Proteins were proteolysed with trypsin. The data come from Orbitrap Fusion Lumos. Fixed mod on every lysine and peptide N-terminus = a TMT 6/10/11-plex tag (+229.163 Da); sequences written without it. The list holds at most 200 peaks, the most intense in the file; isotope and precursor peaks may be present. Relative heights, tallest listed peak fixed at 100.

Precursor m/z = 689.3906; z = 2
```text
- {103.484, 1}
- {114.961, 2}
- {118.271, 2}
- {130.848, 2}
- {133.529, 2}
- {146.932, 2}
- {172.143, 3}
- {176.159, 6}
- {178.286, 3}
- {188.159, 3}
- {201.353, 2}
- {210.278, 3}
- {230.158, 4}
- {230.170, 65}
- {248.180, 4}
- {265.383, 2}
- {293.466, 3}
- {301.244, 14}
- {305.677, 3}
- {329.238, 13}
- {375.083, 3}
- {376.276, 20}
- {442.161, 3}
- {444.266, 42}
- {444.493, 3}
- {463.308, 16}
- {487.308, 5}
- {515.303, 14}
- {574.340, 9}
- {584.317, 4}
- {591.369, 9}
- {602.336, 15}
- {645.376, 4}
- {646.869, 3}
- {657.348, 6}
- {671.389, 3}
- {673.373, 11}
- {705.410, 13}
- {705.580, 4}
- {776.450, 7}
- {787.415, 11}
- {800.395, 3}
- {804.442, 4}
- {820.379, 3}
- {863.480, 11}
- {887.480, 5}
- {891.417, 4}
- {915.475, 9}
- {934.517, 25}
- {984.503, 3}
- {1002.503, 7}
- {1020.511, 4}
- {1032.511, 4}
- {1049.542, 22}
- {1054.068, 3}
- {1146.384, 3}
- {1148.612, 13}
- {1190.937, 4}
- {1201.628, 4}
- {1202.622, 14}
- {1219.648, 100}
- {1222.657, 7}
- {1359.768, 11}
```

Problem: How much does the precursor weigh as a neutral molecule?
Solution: Using (m/z − 1.00728) × 2, the mass is 1376.767 Da.

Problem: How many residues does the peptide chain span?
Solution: The peptide is 9 residues long.

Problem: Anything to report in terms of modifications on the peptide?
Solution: No modifications to list.

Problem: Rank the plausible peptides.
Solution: {"VDASANQSK": 0.99}

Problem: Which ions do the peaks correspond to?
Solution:
ion	m/z
intact tag	230.17
a1+	301.24
b1+	329.24
y1+	376.28
b2+	444.27
y2+	463.31
a3+	487.31
b3+	515.30
y3-NH3+	574.34
y3+	591.37
b4+	602.34
a5+	645.38
b5+	673.37
y4+	705.41
y5+	776.45
b6+	787.42
y6+	863.48
a7+	887.48
b7+	915.48
y7+	934.52
b8-H2O+	984.50
b8+	1002.50
y8-NH3+	1032.51
y8+	1049.54

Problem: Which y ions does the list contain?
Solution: y1, y2, y3, y4, y5, y6, y7 and y8.

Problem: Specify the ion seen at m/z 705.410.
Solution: The peak at m/z 705.410 belongs to y4+, i.e. the last 4 residues (NQSK), charge 1+.